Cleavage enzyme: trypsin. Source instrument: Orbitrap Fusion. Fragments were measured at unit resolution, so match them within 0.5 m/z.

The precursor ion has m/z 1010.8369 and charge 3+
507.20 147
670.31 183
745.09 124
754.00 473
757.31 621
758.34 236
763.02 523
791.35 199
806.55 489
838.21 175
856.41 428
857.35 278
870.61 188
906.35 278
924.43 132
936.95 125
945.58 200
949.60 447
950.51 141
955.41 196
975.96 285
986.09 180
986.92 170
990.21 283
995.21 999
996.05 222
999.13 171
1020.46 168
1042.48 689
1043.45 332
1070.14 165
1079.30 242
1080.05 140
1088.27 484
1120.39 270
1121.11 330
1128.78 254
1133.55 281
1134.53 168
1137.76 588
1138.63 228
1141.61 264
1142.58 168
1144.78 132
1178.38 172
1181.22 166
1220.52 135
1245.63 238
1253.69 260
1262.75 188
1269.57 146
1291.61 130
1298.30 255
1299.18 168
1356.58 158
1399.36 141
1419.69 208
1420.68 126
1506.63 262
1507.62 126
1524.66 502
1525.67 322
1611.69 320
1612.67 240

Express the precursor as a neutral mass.
It is 3029.489 Da, since (m/z − 1.00728) × 3 gives that value.

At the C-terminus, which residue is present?
Lysine, symbol K.

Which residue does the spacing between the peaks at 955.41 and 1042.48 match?
Subtraction gives 87.07, which matches the residue mass of serine (S) (87.03).

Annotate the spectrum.
| m/z | ion |
|---|---|
| 507.20 | y5 |
| 670.31 | y6 |
| 745.09 | b14-H2O++ |
| 754.00 | b14++ |
| 757.31 | y7 |
| 758.34 | y7 isotope |
| 763.02 | y15++ |
| 791.35 | b7 |
| 806.55 | y16++ |
| 838.21 | b16++ |
| 856.41 | y8 |
| 857.35 | y8 isotope |
| 870.61 | y17++ |
| 945.58 | b18++ |
| 949.60 | y19++ |
| 955.41 | y9 |
| 986.09 | b19-H2O++ |
| 995.21 | b19++ |
| 1020.46 | b9 |
| 1042.48 | y10 |
| 1043.45 | y10 isotope |
| 1070.14 | y21++ |
| 1088.27 | b21++ |
| 1120.39 | y22++ |
| 1128.78 | b22-H2O++ |
| 1133.55 | b10 |
| 1134.53 | b10 isotope |
| 1137.76 | b22++ |
| 1141.61 | y11 |
| 1142.58 | y11 isotope |
| 1181.22 | b23++ |
| 1220.52 | b11 |
| 1253.69 | b24-H2O++ |
| 1262.75 | b24++ |
| 1269.57 | y12 |
| 1291.61 | b12 |
| 1298.30 | b25++ |
| 1356.58 | y13 |
| 1419.69 | b13 |
| 1420.68 | b13 isotope |
| 1506.63 | b14 |
| 1507.62 | b14 isotope |
| 1524.66 | y15 |
| 1525.67 | y15 isotope |
| 1611.69 | y16 |
| 1612.67 | y16 isotope |

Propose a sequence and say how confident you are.
#1 DTAKDFITQLSAQSPASQVSVVSYASDSK (99%)

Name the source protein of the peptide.
VWA domain-containing protein (B2M23_09145, A0AAC9W357), residues 103 to 131; the same sequence is also encoded elsewhere (other genes: 1).

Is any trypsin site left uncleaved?
1, located after K4.

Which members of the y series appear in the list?
y5, y6, y7, y8, y9, y10, y11, y12, y13, y15, y16, y17, y19, y21 and y22.